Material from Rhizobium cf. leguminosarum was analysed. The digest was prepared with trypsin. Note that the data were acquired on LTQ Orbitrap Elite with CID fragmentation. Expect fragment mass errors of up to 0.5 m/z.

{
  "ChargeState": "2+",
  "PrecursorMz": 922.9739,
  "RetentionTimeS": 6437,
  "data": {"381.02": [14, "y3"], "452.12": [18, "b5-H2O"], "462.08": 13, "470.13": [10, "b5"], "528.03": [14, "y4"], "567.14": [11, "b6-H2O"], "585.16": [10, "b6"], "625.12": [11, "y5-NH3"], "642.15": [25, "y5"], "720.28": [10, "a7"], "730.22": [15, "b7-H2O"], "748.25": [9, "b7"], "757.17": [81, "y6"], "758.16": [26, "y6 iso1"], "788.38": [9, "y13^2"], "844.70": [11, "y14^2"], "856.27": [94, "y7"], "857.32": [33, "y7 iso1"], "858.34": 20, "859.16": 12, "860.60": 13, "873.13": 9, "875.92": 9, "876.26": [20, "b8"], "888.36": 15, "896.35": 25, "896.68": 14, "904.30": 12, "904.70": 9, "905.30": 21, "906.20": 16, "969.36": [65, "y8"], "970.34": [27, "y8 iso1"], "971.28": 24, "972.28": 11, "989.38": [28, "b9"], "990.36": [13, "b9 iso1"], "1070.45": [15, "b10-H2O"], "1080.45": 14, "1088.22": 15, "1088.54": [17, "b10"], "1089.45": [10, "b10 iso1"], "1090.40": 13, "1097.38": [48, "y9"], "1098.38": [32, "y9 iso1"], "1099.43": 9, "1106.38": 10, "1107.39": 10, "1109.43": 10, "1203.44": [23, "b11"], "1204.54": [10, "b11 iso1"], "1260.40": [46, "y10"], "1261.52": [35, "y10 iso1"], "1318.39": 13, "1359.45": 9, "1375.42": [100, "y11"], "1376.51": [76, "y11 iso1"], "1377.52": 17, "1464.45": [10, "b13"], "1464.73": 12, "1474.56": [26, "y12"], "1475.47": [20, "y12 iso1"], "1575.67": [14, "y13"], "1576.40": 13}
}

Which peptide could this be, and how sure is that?
VGLTVDYQIVDNFYAK
Match probability: 0.99